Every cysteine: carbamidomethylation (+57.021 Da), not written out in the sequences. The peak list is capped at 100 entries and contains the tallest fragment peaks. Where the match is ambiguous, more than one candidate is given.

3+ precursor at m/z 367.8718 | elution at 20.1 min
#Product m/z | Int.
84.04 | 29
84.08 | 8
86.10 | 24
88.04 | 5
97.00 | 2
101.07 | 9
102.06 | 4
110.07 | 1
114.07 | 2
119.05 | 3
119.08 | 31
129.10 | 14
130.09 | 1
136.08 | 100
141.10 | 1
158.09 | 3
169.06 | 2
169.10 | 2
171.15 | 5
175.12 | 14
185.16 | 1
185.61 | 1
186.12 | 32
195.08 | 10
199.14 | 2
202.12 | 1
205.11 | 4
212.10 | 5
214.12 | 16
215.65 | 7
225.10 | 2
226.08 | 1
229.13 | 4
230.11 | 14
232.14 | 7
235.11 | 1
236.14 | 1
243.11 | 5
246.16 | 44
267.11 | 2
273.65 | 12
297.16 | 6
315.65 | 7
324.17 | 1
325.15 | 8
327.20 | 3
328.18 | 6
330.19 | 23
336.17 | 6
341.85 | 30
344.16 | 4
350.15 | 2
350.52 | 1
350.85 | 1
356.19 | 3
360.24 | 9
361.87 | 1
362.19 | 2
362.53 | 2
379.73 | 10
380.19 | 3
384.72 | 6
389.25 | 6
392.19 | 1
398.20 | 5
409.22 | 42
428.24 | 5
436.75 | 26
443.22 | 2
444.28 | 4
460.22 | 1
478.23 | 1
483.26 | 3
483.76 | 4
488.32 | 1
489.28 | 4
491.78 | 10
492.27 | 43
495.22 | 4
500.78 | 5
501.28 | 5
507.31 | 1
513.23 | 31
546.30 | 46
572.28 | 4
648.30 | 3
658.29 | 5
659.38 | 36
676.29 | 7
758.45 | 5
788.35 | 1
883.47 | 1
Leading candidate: TQNVLGEKGR [near certain, 99%]
PTMs: none | Precursor mass error: -0.2 ppm | Intensity explained: 42% | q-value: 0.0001 | Species: Homo sapiens | Measured neutral mass: 1100.594 Da | Order not shown by the fragments: none
Annotation:
y5 546.30
y9-NH3^2 492.27
y6 659.38
imm. E-H2O 84.04
y8^2 436.75
imm. L/I 86.10
y6^2 330.19
y1 175.12
b2 230.11
y5^2 273.65
y9-H2O^2 491.78
y7^2 379.73
imm. Q 101.07
y3 360.24
imm. K-NH3 84.08
y2 232.14
y9^2 iso1 501.28
y9^2 500.78
y7 758.45
b2-H2O 212.10
y8-NH3^2 428.24
y4 489.28
imm. E 102.06
b3 344.16
internal-NVL 327.20
y1-NH3 158.09
b4 443.22
parent-H2O^3 361.87
a2 202.12
y4-H2O^2 236.14

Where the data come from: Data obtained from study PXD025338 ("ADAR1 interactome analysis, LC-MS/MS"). Species: Homo sapiens. Conditions of this sample: strain: HEK-293T; material: cells. Cleavage enzyme: trypsin. Instrument: Q Exactive (fragmentation by HCD).